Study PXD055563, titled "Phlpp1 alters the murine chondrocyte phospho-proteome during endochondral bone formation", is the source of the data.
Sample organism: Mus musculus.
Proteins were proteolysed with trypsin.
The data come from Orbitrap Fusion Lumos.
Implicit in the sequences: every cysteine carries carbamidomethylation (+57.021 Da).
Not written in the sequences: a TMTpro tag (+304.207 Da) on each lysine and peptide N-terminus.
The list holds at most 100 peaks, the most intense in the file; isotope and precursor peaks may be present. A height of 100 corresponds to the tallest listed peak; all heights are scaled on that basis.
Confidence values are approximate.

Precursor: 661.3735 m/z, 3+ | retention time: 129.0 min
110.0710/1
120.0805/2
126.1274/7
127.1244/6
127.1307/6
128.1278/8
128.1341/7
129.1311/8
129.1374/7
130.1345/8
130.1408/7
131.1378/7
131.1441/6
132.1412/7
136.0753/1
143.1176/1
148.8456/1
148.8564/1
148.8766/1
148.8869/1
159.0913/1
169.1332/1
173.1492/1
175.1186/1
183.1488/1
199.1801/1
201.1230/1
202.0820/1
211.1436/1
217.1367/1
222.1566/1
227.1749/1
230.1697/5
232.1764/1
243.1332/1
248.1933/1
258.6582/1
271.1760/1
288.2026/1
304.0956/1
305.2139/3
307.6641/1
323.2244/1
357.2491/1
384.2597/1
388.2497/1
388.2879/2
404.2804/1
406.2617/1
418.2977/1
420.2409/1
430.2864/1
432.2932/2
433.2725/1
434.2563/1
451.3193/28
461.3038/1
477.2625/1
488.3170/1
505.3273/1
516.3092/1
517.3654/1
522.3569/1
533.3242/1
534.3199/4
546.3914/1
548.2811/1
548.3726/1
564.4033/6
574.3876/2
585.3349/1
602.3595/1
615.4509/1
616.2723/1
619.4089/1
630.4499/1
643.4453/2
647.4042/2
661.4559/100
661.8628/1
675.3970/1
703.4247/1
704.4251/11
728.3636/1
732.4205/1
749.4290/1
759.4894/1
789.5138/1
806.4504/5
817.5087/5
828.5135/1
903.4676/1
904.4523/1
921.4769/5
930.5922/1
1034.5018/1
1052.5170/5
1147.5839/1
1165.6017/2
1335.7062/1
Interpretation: TQLGLLMDGFNSLLR [99%]
Modified residues: only the fixed ones
Theoretical neutral mass: 1981.0991 Da
Mass error: -0.2 ppm
Matched intensity: 45%
Cleavages seen: 13 of 14
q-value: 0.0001
Protein match: Phosphatidylinositol-3-phosphatase SAC1 (Sacm1l, Q9EP69)
Organism: Mus musculus
Stretches of unproven order: S12-L13
Assigned peaks: 704.4251: b4; 130.1345: tag reporter; 129.1311: tag reporter; 128.1278: tag reporter; 132.1412: tag reporter; 126.1274: tag reporter; 128.1341: tag reporter; 130.1408: tag reporter; 131.1378: tag reporter; 129.1374: tag reporter; 127.1244: tag reporter; 131.1441: tag reporter; 127.1307: tag reporter; 921.4769: y8; 817.5087: b5; 806.4504: y7; 1052.5170: y9; 534.3199: b2; 305.2139: cleaved tag; 647.4042: b3; 120.0805: F immonium; 1165.6017: y10; 789.5138: a5; 602.3595: y5; 175.1186: y1; 930.5922: b6; 406.2617: b1; 749.4290: y6; 488.3170: y4; 1034.5018: y9-H2O; 619.4089: a3; 288.2026: y2; 904.4523: y8-NH3; 201.1230: internal-SL; 516.3092: b2-H2O; 227.1749: internal-LL; 199.1801: internal-LL-CO; 903.4676: y8-H2O; 1147.5839: y10-H2O; 585.3349: y5-NH3; 1335.7062: y12; 271.1760: y2-NH3; 304.0956: internal-MDG; 202.0820: internal-NS; 384.2597: y3-NH3